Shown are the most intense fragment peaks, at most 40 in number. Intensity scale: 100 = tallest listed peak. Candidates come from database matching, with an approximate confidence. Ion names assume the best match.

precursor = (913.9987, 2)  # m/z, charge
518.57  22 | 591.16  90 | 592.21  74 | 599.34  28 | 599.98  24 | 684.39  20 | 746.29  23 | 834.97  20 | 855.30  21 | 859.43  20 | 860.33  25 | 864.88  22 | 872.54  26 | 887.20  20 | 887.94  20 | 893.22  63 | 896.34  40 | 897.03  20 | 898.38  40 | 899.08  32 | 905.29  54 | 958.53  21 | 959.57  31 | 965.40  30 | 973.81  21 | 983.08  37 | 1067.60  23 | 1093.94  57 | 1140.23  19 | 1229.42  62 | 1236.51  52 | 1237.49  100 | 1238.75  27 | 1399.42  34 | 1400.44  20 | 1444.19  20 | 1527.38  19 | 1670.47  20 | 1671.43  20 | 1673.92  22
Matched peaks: 591.16 -> y5, 599.34 -> b4, 746.29 -> b5, 859.43 -> b6, 958.53 -> b7, 1236.51 -> b9, 905.29 -> p-H2O(2+)
Peptide: (tmt)-AQGIFLVYDISSER
How sure: 0.90
Other candidates: none
Modifications: a TMT 6/10/11-plex tag on the N-terminus
Precursor mass error: +2.8 ppm
Intensity explained: 21%
Measured neutral mass: 1825.983 Da
Order not shown by the fragments: A1-I4, Y8-D9, I10-R14

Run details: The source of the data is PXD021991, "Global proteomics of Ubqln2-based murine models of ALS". Species in the dataset: Homo sapiens and Mus musculus. The sample: material: hippocampus; tmt channels: Ubqln2 knockout and wild type littermates mixed; method: TMT10-plex SPS-MS3, Orbitrap Fusion; fraction: 1. For digestion, trypsin was used. MS2 fragmentation method: CID. Fragment masses are of low resolution, good to about 0.5 m/z.